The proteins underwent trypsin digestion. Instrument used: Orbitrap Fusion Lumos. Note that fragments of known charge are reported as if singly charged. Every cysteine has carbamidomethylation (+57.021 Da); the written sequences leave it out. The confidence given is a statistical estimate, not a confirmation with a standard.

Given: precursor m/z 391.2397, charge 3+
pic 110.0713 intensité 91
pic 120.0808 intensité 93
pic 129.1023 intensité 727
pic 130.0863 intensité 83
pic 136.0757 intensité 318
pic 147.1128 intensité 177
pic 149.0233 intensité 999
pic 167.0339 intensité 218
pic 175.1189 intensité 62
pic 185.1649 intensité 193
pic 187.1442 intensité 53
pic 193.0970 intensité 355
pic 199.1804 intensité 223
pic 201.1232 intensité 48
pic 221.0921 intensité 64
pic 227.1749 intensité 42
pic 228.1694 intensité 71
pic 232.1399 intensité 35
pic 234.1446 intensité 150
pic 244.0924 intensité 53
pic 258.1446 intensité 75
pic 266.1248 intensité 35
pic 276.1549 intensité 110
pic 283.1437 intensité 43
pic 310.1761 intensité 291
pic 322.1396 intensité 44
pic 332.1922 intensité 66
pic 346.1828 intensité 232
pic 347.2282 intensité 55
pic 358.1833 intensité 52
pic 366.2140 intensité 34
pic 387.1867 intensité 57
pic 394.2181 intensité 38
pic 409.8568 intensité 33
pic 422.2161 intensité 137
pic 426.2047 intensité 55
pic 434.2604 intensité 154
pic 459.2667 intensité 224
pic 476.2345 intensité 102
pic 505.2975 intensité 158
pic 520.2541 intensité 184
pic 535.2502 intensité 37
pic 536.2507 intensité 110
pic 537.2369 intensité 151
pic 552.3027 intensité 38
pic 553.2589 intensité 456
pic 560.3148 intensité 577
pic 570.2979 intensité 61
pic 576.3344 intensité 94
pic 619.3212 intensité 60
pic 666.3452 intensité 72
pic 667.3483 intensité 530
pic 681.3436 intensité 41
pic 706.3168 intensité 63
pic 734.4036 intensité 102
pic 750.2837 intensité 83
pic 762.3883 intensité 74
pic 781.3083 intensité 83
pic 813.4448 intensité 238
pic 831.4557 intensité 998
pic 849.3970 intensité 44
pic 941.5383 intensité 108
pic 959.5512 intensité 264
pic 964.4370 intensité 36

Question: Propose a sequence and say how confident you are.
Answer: LVKPGTAASLSK - 0.99

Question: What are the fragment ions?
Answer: 147.1128 is y1, 234.1446 is y2, 347.2282 is y3, 434.2604 is y4, 505.2975 is y5, 576.3344 is y6, 734.4036 is y8, 831.4557 is y9, 959.5512 is y10, 129.1023 is y1-H2O, 130.0863 is y1-NH3, 813.4448 is y9-H2O, 941.5383 is y10-H2O, 185.1649 is a2

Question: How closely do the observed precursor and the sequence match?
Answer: The mass error is 0.0 ppm, as the calculated m/z is 391.2397.

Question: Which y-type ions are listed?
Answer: y1, y2, y3, y4, y5, y6, y8, y9 and y10.